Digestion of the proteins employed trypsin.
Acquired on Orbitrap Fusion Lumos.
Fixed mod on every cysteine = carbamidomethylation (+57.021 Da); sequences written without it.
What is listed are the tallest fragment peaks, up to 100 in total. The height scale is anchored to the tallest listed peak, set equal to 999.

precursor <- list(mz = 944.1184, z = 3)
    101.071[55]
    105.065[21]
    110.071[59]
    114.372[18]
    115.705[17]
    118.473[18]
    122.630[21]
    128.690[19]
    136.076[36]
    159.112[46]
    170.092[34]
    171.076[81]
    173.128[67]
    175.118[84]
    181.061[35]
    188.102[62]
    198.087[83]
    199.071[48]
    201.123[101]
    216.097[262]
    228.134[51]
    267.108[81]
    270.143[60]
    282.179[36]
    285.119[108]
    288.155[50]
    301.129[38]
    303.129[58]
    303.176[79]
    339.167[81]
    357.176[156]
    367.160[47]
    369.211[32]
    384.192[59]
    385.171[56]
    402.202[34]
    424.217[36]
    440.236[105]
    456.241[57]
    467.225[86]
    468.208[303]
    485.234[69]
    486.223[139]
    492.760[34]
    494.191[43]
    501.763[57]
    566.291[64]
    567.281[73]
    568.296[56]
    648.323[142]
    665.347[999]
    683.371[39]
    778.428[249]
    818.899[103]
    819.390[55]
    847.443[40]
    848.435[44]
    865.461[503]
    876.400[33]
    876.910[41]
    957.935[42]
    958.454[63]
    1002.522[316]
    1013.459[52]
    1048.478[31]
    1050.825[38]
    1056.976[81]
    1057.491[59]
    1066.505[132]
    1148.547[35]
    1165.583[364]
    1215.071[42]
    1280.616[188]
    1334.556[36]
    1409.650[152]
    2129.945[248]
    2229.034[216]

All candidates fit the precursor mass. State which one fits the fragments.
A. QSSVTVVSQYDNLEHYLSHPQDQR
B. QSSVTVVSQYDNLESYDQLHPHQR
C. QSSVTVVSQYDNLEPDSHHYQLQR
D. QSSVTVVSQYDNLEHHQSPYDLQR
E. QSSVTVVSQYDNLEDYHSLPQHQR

E. Matches among the b and y ions: 13 for A, 14 for B, 13 for C, 13 for D and 21 for E.

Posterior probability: 0.99
Peak identities:
101.07: a1
110.07: immonium H
136.08: immonium Y
173.13: int VT-CO
175.12: y1
188.10: a2
198.09: b2-H2O
199.07: b2-NH3
201.12: int VT
216.10: b2
228.13: int NL
270.14: int SVT-H2O
285.12: b3-H2O
288.16: int SVT
301.13: int YH
303.13: b3
303.18: y2
339.17: int NLE-H2O
357.18: int NLE
385.17: b4-NH3
402.20: b4
440.24: y3
485.23: b5-H2O
486.22: b5-NH3
492.76: y8-H2O^2+
501.76: y8^2+
568.30: y4
648.32: y5-NH3
665.35: y5
683.37: b7-H2O
778.43: y6
818.90: y13^2+
847.44: y7-H2O
848.44: y7-NH3
865.46: y7
876.40: y14^2+
957.94: y15^2+
1002.52: y8
1013.46: y16-NH3^2+
1056.98: y17-NH3^2+
1148.55: y9-NH3
1165.58: y9
1215.07: y20^2+
1280.62: y10
1409.65: y11
2129.95: y17
2229.03: y18